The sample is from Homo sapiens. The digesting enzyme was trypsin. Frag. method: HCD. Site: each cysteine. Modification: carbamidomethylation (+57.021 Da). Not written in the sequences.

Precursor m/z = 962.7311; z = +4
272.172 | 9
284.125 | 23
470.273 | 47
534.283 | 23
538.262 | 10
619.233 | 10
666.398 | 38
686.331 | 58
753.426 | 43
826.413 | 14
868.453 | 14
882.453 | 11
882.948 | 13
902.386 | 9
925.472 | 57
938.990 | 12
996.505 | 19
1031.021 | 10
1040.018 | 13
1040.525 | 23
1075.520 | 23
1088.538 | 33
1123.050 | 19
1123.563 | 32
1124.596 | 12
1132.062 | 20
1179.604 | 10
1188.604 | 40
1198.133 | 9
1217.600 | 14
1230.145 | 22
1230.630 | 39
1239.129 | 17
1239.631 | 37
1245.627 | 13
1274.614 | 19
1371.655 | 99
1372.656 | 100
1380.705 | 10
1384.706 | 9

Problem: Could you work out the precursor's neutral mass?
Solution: 3846.895 Da, calculated as (m/z − 1.00728) × 4.

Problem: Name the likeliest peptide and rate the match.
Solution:
1. RSQEM(ox)VTGGILGPGNHLLDSPSLTPGEYGDSPVPTPR [99%]

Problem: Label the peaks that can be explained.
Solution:
ion	m/z
y2	272.172
internal PGE	284.125
y4	470.273
b10^2	538.262
internal PGEYGD	619.233
y6	666.398
y13^2	686.331
y7	753.426
y8	868.453
b17^2	882.453
b17^2 isotope	882.948
y9	925.472
b18^2	938.990
b19^2	996.505
b20-18^2	1031.021
b20^2	1040.018
b20^2 isotope	1040.525
b10	1075.520
y10	1088.538
b22-18^2	1123.050
b22^2	1132.062
b23-18^2	1179.604
b11	1188.604
b24^2	1239.129
b24^2 isotope	1239.631
b12	1245.627
y13	1371.655
y13 isotope	1372.656